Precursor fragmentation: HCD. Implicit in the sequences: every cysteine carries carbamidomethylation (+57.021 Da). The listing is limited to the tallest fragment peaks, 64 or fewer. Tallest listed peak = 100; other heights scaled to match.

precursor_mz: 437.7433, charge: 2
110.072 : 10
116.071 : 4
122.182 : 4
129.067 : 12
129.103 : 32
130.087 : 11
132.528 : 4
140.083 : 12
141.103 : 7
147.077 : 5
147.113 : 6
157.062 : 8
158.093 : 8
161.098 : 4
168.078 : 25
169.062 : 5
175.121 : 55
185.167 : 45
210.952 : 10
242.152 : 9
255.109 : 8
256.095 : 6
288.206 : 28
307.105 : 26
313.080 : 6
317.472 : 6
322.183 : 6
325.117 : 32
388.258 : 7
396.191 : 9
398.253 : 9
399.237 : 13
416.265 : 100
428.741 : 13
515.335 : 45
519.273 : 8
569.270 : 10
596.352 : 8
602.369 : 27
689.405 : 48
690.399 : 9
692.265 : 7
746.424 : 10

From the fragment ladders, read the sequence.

With a charge of 2+, the precursor at m/z 437.7433 amounts to 873.472 Da as a neutral molecule.

y fragments, read from the C-terminus, starting with one water and one proton (19.018):
y1 175.121: +156.103 = R
y2 288.206: +113.085 = L/I
y3 416.265: +128.059 = Q
y4 515.335: +99.070 = V
y5 602.369: +87.034 = S
y6 689.405: +87.036 = S
y7 746.424: +57.019 = G
Delta (MH+ - last y): 128.06 = Q

The sequence assigned to this spectrum is QGSSVQLR, and its computed mass is 873.467 Da. The steps do not tell L from I, so the letters chosen there are not shown by the ladders.

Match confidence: 99%
Peak identities: 158.093: a2; 168.078: b2-18; 169.062: b2-17; 175.121: y1; 242.152: int. QL; 255.109: b3-18; 256.095: b3-17; 288.206: y2; 398.253: y3-18; 399.237: y3-17; 416.265: y3; 428.741: parent-18^2; 515.335: y4; 569.270: b6-18; 602.369: y5; 689.405: y6; 746.424: y7